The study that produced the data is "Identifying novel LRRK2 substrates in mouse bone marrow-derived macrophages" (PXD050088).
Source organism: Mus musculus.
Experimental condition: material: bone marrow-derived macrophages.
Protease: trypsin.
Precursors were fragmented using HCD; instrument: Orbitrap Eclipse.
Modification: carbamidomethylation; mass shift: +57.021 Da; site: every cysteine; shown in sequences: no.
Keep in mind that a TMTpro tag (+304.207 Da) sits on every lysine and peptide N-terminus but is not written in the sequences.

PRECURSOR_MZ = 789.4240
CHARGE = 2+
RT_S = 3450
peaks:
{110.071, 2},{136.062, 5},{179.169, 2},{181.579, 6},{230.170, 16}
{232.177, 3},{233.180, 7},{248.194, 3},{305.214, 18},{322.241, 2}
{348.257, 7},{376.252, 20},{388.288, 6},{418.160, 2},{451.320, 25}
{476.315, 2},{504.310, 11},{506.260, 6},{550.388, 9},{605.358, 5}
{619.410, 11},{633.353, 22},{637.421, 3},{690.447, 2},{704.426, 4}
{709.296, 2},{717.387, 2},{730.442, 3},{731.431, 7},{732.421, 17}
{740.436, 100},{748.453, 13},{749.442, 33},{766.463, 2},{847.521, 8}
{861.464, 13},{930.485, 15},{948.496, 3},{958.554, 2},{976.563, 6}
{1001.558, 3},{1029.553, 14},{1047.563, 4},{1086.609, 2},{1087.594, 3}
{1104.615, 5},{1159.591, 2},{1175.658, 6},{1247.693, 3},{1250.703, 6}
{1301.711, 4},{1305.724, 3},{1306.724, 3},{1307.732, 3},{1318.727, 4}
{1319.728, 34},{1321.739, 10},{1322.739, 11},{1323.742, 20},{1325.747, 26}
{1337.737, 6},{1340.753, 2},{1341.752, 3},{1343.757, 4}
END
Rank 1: AQEVES[+79.9663]VK 0.99
Chemical formula: C53[13C]14H115N12[15N]4O24P
Calculated monoisotopic mass: 1576.8359 Da
Precursor mass error: -1.5 ppm
Share of listed intensity explained: 54%
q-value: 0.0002
Protein: Phosphatidylinositol 3,4,5-trisphosphate 5-phosphatase 1 (Inpp5d, Q9ES52)
Taxon: Mus musculus
Measured neutral mass: 1576.833 Da
Order taken from the database: none
Marked peaks: 451.320 is y1+ | 550.388 is y2+ | 717.387 is y3+ | 376.252 is b1+ | 504.310 is b2+ | 633.353 is b3+ | 732.421 is b4+ | 861.464 is b5+ | 619.410 is y3-H3PO4+ | 748.453 is y4-H3PO4+ | 847.521 is y5-H3PO4+ | 976.563 is y6-H3PO4+ | 1104.615 is y7-H3PO4+ | 930.485 is b6-H3PO4+ | 1029.553 is b7-H3PO4+ | 348.257 is a1+ | 476.315 is a2+ | 605.358 is a3+ | 704.426 is a4+ | 740.436 is prec-H3PO4++ | 305.214 is whole tag